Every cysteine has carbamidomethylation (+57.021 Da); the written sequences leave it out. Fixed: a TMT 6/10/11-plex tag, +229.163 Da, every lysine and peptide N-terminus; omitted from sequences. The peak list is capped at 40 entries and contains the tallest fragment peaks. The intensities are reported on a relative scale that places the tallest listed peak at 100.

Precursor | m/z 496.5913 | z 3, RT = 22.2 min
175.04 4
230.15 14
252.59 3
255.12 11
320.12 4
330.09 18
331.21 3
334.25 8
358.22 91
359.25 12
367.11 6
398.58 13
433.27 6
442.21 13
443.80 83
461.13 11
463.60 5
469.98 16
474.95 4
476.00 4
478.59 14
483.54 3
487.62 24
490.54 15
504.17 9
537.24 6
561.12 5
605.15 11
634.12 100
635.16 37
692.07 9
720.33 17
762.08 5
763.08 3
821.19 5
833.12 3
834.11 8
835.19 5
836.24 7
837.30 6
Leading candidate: HHYESPGIYR
Conf.: confident, 99%
Close rivals: -
Mods: only the fixed ones | Calculated mass: 1486.7520 Da | Precursor error: +0.0 ppm | Intensity explained: 15% | Bond coverage: 6 of 9 | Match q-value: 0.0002 | Source protein: VPS10 domain-containing receptor SorCS2 (Sorcs2, Q9EPR5) | Position in protein: 840-849 | Organism: Mus musculus | Order not shown by the fragments: P6-Y9
Annotation: {"175.04": "y1", "252.59": "b2^2", "320.12": "y2-18", "334.25": "b3^2", "367.11": "b1", "398.58": "b4^2", "442.21": "b5^2", "504.17": "b2", "561.12": "y9^2", "605.15": "y5", "692.07": "y6", "821.19": "y7"}

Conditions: The origin of the sample is Mus musculus. The protease here was trypsin. Precursor fragmentation: CID. Fragment tolerance: 0.5 m/z.